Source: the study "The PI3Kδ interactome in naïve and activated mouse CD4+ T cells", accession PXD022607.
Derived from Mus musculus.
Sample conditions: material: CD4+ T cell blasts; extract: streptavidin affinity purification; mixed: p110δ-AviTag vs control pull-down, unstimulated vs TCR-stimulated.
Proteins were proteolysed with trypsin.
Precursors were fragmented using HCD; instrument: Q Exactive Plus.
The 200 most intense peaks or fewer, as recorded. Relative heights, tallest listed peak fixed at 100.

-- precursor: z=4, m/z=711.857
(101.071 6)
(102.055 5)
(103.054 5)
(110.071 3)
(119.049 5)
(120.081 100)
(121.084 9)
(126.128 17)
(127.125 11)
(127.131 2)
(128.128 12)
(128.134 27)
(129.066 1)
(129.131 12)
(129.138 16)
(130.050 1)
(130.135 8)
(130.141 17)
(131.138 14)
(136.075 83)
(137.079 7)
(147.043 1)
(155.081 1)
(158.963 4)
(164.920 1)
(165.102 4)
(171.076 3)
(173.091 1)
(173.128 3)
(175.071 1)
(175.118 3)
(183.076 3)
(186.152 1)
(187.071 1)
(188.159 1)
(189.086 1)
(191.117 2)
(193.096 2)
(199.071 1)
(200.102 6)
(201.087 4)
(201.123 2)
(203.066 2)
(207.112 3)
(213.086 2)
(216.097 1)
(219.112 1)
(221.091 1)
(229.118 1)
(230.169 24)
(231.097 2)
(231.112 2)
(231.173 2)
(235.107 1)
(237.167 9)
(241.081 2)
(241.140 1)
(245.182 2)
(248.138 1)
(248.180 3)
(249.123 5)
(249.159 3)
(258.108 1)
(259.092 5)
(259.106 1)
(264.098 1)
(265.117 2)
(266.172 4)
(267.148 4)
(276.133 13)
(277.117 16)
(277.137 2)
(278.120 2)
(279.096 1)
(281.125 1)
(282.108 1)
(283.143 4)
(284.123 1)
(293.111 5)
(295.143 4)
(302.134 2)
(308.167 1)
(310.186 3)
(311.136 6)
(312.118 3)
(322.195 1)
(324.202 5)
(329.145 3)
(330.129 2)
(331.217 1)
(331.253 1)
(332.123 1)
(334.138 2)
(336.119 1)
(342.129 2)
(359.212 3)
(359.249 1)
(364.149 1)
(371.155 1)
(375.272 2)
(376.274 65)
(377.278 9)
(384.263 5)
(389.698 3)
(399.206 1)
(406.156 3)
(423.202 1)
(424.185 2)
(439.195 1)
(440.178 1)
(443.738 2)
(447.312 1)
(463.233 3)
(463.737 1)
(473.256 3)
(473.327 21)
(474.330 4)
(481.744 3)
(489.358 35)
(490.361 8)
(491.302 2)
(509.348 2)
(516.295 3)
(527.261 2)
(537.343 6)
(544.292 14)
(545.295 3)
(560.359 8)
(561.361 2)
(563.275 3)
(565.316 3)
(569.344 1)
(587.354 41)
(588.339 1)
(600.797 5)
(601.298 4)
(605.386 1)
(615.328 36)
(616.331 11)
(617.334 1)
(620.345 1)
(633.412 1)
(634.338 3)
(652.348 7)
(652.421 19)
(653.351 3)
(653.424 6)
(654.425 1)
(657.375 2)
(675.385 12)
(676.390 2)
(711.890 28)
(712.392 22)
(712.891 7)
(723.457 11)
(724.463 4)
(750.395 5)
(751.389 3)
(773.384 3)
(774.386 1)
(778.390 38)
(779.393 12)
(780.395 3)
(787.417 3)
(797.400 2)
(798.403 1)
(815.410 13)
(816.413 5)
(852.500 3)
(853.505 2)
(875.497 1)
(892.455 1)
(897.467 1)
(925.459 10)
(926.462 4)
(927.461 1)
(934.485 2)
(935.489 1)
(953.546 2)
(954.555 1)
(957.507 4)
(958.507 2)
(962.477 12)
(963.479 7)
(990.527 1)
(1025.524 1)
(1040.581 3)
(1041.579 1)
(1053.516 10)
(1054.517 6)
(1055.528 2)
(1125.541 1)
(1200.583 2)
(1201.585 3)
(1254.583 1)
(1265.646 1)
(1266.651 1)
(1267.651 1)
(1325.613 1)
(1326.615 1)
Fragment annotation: y1 = 376.274 | y2 = 489.358 | y2^2+ = 245.182 | y3 = 652.421 | y4 = 723.457 | y5 = 852.500 | y6 = 953.546 | y7 = 1040.581 | y9^2+ = 620.345 | b1 = 359.212 | b2 = 473.256 | b3 = 544.292 | b4 = 615.328 | b5 = 778.390 | b6 = 925.459 | b7 = 1053.516 | b8 = 1200.583 | y1-17 = 359.249 | b3-17 = 527.261 | a1 = 331.217 | a3 = 516.295 | a5 = 750.395 | a6 = 897.467 | a7 = 1025.524 | internal ST-18 = 171.076 | internal EA-28 = 173.091 | internal EA-18 = 183.076 | internal ST = 189.086 | internal AQ = 200.102 | internal EA = 201.087 | internal AY-28 = 207.112 | internal TE-18 = 213.086 | internal QS = 216.097 | internal TE = 231.097 | internal AY = 235.107 | internal EE-18 = 241.081 | internal FQ-28 = 248.138 | internal FE-28 = 249.123 | internal EE = 259.092 | internal FE-18 = 259.106 | internal FF-28 = 267.148 | internal FQ = 276.133 | internal FE = 277.117 | internal YF-28 = 283.143 | internal TEA-18 = 284.123 | internal FF = 295.143 | internal TEA = 302.134 | internal YF = 311.136 | internal EEA-18 = 312.118 | internal EAQ = 329.145 | internal EEA = 330.129 | internal EAY = 364.149 | internal FEE = 406.156 | internal FQF = 423.202 | internal FFE = 424.185 | internal YFQ = 439.195 | imm. Q = 101.071 | imm. E = 102.055 | imm. F = 120.081 | imm. Y = 136.075 | cleaved tag = 230.169 | reporter ion = 126.128 | reporter ion = 127.125 | reporter ion = 127.131 | reporter ion = 128.128 | reporter ion = 128.134 | reporter ion = 129.131 | reporter ion = 129.138 | reporter ion = 130.135 | reporter ion = 130.141 | reporter ion = 131.138 | imm. F isotope = 121.084 | imm. Y isotope = 137.079 | cleaved tag isotope = 231.173 | internal FQ isotope = 277.137 | internal FE isotope = 278.120 | y1 isotope = 377.278 | y2 isotope = 490.361 | b3 isotope = 545.295 | b4 isotope = 616.331 | b4 2nd isotope = 617.334 | y3 isotope = 653.424 | y3 2nd isotope = 654.425 | y4 isotope = 724.463 | b5 isotope = 779.393 | b5 2nd isotope = 780.395 | y5 isotope = 853.505 | b6 isotope = 926.462 | b6 2nd isotope = 927.461 | y6 isotope = 954.555 | y7 isotope = 1041.579 | b7 isotope = 1054.517 | b7 2nd isotope = 1055.528 | b8 isotope = 1201.585
Sequence: (tmt)-ENAAYFQFFEEAQSTEAYLK(tmt)
Probability: 0.99
Other contenders: -
Mods: a TMT 6/10/11-plex tag on the N-terminus and a TMT 6/10/11-plex tag on K20; Chemical formula: C126[13C]8H192N26[15N]2O40; Theoretical neutral mass: 2843.4060 Da; Bonds covered: 16 of 19; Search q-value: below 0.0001; From protein: Desmoplakin (Dsp, E9Q557); Position in protein: 386-405; Order taken from the database: F9-E11, A12-Q13